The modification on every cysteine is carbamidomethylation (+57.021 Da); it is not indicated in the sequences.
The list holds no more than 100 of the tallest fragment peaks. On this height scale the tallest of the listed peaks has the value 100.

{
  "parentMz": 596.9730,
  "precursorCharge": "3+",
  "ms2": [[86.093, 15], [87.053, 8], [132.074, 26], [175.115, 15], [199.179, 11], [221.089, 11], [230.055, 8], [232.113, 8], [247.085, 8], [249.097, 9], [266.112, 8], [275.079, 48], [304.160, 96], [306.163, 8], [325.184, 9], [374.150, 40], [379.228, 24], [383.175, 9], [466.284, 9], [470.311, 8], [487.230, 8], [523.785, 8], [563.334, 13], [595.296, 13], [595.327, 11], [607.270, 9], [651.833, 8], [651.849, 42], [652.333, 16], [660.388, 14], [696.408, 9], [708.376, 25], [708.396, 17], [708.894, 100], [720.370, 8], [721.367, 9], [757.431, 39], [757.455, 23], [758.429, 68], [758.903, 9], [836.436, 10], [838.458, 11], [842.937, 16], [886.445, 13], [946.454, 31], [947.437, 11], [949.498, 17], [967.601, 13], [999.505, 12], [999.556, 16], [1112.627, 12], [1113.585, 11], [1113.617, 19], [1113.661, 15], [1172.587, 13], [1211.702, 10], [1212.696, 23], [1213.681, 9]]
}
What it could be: {"NCVLLSRPEISTDER": "99%"}
PTMs: only the fixed ones | Backbone bonds with an ion: 7 of 14 | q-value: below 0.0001 | Source protein: Protein transport protein Sec24D (SEC24D, O94855) | Residues: 852-866 | Measured neutral mass: 1787.897 Da
Fragment annotation: a2 at 247.085; b2 at 275.079; y2 at 304.160; b3 at 374.150; b4 at 487.230; y10++ at 595.296; y5 at 607.270; y11++ at 651.833; y12++ at 708.376; y8 at 946.454

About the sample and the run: The analysed material came from Homo sapiens. For digestion, trypsin was used. MS/MS acquired on TripleTOF 5600.